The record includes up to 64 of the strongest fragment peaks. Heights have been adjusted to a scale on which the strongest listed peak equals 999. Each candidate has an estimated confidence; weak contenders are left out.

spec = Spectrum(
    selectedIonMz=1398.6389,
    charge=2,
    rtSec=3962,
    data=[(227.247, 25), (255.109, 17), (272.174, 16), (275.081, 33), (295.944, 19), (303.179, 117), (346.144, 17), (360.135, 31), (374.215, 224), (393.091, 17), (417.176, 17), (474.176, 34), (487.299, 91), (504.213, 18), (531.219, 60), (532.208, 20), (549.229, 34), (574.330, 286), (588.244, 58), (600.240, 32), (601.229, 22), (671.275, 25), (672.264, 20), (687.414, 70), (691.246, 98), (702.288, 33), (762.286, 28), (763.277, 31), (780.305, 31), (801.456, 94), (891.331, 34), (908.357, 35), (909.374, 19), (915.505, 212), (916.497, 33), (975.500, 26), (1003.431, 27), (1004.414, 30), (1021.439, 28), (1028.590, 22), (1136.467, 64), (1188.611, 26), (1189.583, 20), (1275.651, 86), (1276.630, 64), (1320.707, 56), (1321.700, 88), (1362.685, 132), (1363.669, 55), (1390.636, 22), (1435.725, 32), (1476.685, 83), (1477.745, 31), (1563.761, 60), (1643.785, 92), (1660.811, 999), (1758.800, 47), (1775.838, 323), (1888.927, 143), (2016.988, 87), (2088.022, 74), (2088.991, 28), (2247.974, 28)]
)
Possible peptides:
* ESFANC(cam)AQLDPSNSSC(cam)INNLSLAQR 0.99
Modified residues: carbamidomethylation on C6 and carbamidomethylation on C16; Error: +1.1 ppm; Explained intensity: 81%; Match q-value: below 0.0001; Protein's organism: Myxococcus xanthus; Neutral mass: 2795.263 Da
Identified fragments:
275.081,internal NC(cam)
303.179,y2
346.144,b3-H2O
360.135,internal C(cam)AQ
374.215,y3
417.176,b4-H2O
474.176,internal NC(cam)AQ
487.299,y4
531.219,b5-H2O
532.208,b5-NH3
549.229,b5
574.330,y5
687.414,y6
691.246,b6-H2O
762.286,b7-H2O
763.277,b7-NH3
780.305,b7
801.456,y7
891.331,b8-NH3
908.357,b8
915.505,y8
1003.431,b9-H2O
1004.414,b9-NH3
1021.439,b9
1028.590,y9
1136.467,b10
1188.611,y10
1275.651,y11
1362.685,y12
1563.761,y14
1643.785,y15-NH3
1660.811,y15
1758.800,y16-NH3
1775.838,y16
1888.927,y17
2016.988,y18
2088.022,y19

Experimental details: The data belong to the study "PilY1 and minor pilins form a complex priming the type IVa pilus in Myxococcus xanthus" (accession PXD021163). Species: Myxococcus xanthus DK 1622. Sample details: strain: DK1622 derivative. Cleaved with trypsin. Recorded on Q Exactive.